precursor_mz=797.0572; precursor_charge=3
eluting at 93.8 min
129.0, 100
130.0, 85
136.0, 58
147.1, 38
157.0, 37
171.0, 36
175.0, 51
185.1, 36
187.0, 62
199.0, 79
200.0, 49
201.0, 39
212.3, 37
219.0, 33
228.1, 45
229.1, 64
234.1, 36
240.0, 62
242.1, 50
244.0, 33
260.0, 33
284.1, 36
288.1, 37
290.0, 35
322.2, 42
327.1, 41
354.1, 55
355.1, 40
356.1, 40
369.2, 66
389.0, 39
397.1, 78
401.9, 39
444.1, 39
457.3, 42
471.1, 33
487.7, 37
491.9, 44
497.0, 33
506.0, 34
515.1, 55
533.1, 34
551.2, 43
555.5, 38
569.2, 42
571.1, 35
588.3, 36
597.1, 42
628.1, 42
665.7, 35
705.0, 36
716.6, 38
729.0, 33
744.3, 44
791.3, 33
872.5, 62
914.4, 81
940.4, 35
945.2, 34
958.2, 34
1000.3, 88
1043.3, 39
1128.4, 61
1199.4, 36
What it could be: {"QAEGLSEDGAAM(ox)AVEPTQIQLSK": "90%"}
Modifications: oxidation on M12
Elemental formula: C99H165N27O39S
Monoisotopic mass: 2388.1479 Da
Error: +0.8 ppm
Explained intensity: 12%
Cleavages seen: 6 of 22
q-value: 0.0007
Organism: Homo sapiens
Neutral mass: 2388.150 Da
Order not fixed by the main ion series: Q1-A11, M12-E15, P16-Q18, Q20-L21
Peak labels:
| m/z | ion |
|---|---|
| 147.1 | y1 |
| 234.1 | y2 |
| 515.1 | b11^2+ |
| 588.3 | y5 |
| 716.6 | y6 or y13^2+ |
| 791.3 | p-H2O^3+ |
| 914.4 | y8 |
| 958.2 | b19^2+ |

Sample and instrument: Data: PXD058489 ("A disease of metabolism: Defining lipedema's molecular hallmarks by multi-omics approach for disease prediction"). Species sampled: Homo sapiens. The digestion used trypsin. MS instrument: Orbitrap Fusion Lumos. The fragment scans are low resolution (about ±0.5 m/z).